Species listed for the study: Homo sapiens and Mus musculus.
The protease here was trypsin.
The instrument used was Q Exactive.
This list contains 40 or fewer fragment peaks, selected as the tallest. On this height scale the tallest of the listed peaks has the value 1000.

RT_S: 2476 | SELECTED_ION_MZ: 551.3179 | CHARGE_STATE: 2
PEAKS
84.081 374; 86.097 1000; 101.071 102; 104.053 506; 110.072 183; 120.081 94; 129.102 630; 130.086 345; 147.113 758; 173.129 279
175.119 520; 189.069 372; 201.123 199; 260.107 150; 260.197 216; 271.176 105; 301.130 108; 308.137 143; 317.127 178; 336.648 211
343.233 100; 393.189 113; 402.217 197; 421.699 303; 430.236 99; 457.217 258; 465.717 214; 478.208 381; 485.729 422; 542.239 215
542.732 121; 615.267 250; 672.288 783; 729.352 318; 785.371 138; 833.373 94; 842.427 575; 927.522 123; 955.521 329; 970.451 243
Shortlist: {"TVNREELLK": 0.99}
Theoretical neutral mass: 1100.6190 Da | Intensity explained: 39% | Precursor neutral mass: 1100.621 Da
Fragment matches:
- 86.097: imm. L/I
- 147.113: y1+
- 129.102: y1-H2O+
- 84.081: imm. K-NH3
- 130.086: y1-NH3+
- 955.521: b8+
- 729.352: b6+
- 173.129: a2+
- 260.197: y2+
- 201.123: b2+
- 927.522: a8+
Probable second peptide in the scan: MGAGLGHGMDR (2+, m/z 551.25): y1+ 175.119, b2+ 189.069, b3+ 260.107, b4+ 317.127, y4+ 478.208, y5+ 615.267, y6+ 672.288, y7+ 785.371, y10+ 970.451